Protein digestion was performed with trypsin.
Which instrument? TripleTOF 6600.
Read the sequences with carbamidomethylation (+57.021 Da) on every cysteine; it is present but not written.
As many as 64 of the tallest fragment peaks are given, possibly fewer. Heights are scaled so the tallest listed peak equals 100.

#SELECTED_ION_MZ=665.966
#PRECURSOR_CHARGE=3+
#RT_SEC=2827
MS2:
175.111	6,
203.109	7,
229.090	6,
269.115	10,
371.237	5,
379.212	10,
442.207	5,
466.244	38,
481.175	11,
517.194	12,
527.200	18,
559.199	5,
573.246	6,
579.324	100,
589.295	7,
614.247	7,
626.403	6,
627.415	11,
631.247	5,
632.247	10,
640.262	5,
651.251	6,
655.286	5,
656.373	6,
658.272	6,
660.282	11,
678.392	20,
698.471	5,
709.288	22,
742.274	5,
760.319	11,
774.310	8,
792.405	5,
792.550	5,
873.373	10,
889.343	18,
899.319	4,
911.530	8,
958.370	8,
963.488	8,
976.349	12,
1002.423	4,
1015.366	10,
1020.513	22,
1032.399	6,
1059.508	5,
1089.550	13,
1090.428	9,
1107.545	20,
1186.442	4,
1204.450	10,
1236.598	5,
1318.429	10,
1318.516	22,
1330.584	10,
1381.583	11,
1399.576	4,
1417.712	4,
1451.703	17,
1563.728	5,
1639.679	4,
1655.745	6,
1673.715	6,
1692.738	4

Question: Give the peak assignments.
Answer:
| m/z | ion |
|---|---|
| 269.115 | b2-18 |
| 379.212 | y3 |
| 466.244 | y4 |
| 527.200 | b4-18 |
| 579.324 | y5 |
| 632.247 | b5 |
| 660.282 | precursor-17^3 |
| 678.392 | y6 |
| 889.343 | b7 |
| 958.370 | b8-18 |
| 963.488 | y9 |
| 1015.366 | b9-18 |
| 1020.513 | y10 |
| 1089.550 | y11-18 |
| 1090.428 | b10 |
| 1107.545 | y11 |
| 1186.442 | b11-18 |
| 1204.450 | b11 |
| 1236.598 | y12 |
| 1318.516 | b12 |
| 1399.576 | b13-18 |
| 1451.703 | y14 |
| 1563.728 | y15-17 |
| 1692.738 | y16-17 |

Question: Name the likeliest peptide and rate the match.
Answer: (+28.03)-EEEESQESGGNNVLSGFR
Reliability: 0.90
Runners-up: none